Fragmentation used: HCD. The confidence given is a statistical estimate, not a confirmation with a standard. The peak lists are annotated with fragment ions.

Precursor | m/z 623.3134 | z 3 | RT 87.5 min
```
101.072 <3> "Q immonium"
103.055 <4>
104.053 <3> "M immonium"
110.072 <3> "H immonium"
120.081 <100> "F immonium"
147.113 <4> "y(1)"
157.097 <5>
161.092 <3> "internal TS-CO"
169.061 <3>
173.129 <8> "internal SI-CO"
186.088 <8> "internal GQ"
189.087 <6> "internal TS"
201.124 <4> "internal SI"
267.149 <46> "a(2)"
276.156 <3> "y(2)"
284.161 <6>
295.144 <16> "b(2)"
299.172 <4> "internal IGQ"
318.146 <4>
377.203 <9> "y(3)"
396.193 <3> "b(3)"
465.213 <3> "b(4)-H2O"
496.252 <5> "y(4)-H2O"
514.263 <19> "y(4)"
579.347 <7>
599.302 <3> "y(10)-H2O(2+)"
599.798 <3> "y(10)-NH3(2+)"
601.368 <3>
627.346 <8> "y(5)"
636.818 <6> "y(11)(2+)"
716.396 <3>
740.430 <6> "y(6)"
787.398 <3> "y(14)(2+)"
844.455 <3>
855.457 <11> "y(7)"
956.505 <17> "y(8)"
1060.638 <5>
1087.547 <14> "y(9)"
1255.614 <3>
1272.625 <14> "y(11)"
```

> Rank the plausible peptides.
1. FFTSIGQMTDLIHTEK [0.99]

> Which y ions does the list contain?
y1, y2, y3, y4, y5, y6, y7, y8, y9, y11 and y14.

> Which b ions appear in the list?
b2 and b3.

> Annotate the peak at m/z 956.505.
That peak, m/z 956.505, is y(8): the last 8 residues (TDLIHTEK), charge 1+.